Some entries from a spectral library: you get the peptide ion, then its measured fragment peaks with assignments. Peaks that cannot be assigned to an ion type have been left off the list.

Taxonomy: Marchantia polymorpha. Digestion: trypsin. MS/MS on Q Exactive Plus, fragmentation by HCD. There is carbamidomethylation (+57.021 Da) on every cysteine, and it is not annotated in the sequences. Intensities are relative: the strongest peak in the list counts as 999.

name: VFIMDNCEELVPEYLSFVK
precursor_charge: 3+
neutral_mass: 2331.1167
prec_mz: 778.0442
n;Product m/z;Height;Ion
1;982.5233;999;y8
2;491.7648;537;y8(2+)
3;227.1027;212;int(PE)
4;1138.4524;212;b9
5;247.1429;180;b2
6;120.0807;176;immonium F
7;756.4295;151;y6
8;219.1487;142;a2
9;390.1635;135;int(PEY)
10;102.0550;102;immonium E
11;199.1076;92;int(PE-CO)
12;480.2813;87;y4
13;1121.4180;75;b9-NH3
14;1009.4022;74;b8
15;147.1124;73;y1
16;136.0754;71;immonium Y
17;360.2253;71;b3
18;129.1019;67;y1-H2O
19;130.0860;64;y1-NH3
20;1251.5304;64;b10
21;737.3475;60;int(PEYLSF)
22;259.0920;58;int(EE)
23;593.3666;54;y5
24;885.4645;53;y7
25;739.3969;53;y6-NH3
26;590.2778;52;int(PEYLS)
27;393.2486;51;y3
28;419.1194;49;int(CEE)
29;1081.5737;48;y9
30;703.3073;42;b6-NH3
31;1120.4590;41;b9-H2O
32;541.2935;34;y9(2+)
33;104.0527;33;immonium M
34;246.1819;29;y2
Posterior probability: 99%

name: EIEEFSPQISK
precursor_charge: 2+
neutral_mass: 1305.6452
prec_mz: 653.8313
n;Product m/z;Height;Ion
1;215.1386;999;a2
2;572.3383;671;y5
3;806.4377;481;y7
4;659.3700;476;y6
5;1064.5216;466;y9
6;259.0917;366;int(EE)
7;120.0807;316;immonium F
8;102.0550;315;a1
9;243.1326;282;b2
10;935.4795;275;y8
11;225.1228;268;b2-H2O
12;234.1443;257;y2
13;354.1645;222;b3-H2O
14;147.1127;194;y1
15;129.1020;193;y1-H2O
16;241.0804;186;int(EE-H2O)
17;226.1182;155;int(PQ)
18;277.1168;153;int(EF)
19;130.0858;141;y1-NH3
20;483.2062;134;b4-H2O
21;339.2020;125;int(PQI)
22;347.2285;122;y3
23;249.1220;102;int(EF-CO)
24;101.0713;83;immonium Q
25;426.2342;72;int(SPQI)
26;201.1227;69;int(IS)
27;231.0949;66;int(EE-CO)
28;183.1120;59;int(IS-H2O)
29;313.1510;57;int(SPQ)
30;372.1761;53;b3
Posterior probability: 99%

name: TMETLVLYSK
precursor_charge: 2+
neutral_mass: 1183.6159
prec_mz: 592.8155
n;Product m/z;Height;Ion
1;205.1001;999;a2
2;952.5321;520;y8
3;233.0950;392;b2
4;823.4910;289;y7
5;397.2058;256;y3
6;510.2910;252;y4
7;609.3595;164;y5
8;234.1443;153;y2
9;722.4431;139;y6
10;934.5229;121;y8-H2O
11;129.1021;105;y1-H2O
12;147.1125;90;y1
13;443.2500;79;int(ETLV)
14;104.0529;75;immonium M
15;362.1367;72;b3
16;314.2042;65;int(TLV)
17;326.1711;64;int(ETL-H2O)
18;130.0863;61;y1-NH3
19;344.1805;60;int(ETL)
20;136.0751;51;immonium Y
21;261.0888;50;int(ME)
22;213.1589;42;int(LV)
23;533.2874;39;y9-H2O(2+)
24;213.0862;37;int(ET-H2O)
25;231.0972;37;int(ET)
26;1083.5640;37;y9
27;427.2900;30;int(TLVL)
28;445.1740;30;b4-H2O
29;102.0552;29;immonium E
30;216.1338;27;y2-H2O
31;215.1384;25;int(TL)
32;463.1834;24;b4
33;583.8083;24;precursor-H2O(2+)
Posterior probability: 99%

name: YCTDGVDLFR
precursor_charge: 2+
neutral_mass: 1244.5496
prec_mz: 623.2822
n;Product m/z;Height;Ion
1;922.4592;999;y8
2;136.0753;982;immonium Y
3;706.3854;467;y6
4;821.4124;359;y7
5;324.1002;235;b2
6;435.2692;218;y3
7;550.2961;215;y4
8;120.0806;165;immonium F
9;1082.4919;158;y9
10;175.1183;145;y1
11;296.1051;120;a2
12;452.7293;78;y8-H2O(2+)
13;322.1860;70;y2
14;133.0429;66;immonium C(cam)
15;649.3629;59;y5
16;201.1223;58;int(DL-CO)
17;541.7484;49;y9(2+)
18;532.7430;35;y9-H2O(2+)
19;234.0904;34;int(CT-CO)
20;229.1176;29;int(DL)
21;262.0847;29;int(CT)
22;377.1120;27;int(CTD)
23;158.0918;26;y1-NH3
Posterior probability: 99%

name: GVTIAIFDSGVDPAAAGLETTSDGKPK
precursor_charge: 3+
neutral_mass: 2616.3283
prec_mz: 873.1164
n;Product m/z;Height;Ion
1;1442.7446;999;y15
2;721.8754;992;y15(2+)
3;1031.9980;914;y21(2+)
4;258.1440;836;b3
5;240.1335;736;b3-H2O
6;442.2650;631;b5
7;1132.5812;588;y11
8;424.2538;569;b5-H2O
9;353.2171;503;b4-H2O
10;1203.6207;490;y12
11;900.9521;444;y19(2+)
12;244.1647;427;y2
13;958.4611;424;y20(2+)
14;1088.5415;409;y22(2+)
15;1557.7761;368;y16
16;129.1020;368;a2
17;1124.0562;348;y23(2+)
18;311.1706;339;int(PAAA)
19;779.3885;316;y16(2+)
20;1274.6549;304;y13
21;857.4341;304;y18(2+)
22;286.1749;287;int(TIA)
23;537.3387;282;b6-H2O
24;414.2698;278;a5
25;359.1552;273;int(DSGV)
26;371.2279;266;b4
27;429.2808;263;y4
28;962.4745;251;y9
29;833.4324;238;y8
30;187.1433;237;int(TI-CO)
31;185.1279;228;int(IA)
32;157.0969;223;b2
33;555.3494;205;b6
34;215.1382;190;int(TI)
35;120.0806;180;immonium F
36;157.1328;152;int(IA-CO)
37;343.2318;134;a4
38;732.3840;126;y7
39;1075.5651;123;y10
40;1022.9940;109;y21-H2O(2+)
41;527.3519;104;a6
42;631.3425;101;y6
43;355.1605;94;int(DPAA)
44;828.9218;94;y17(2+)
45;147.1127;90;y1
46;1345.6941;89;y14
Posterior probability: 99%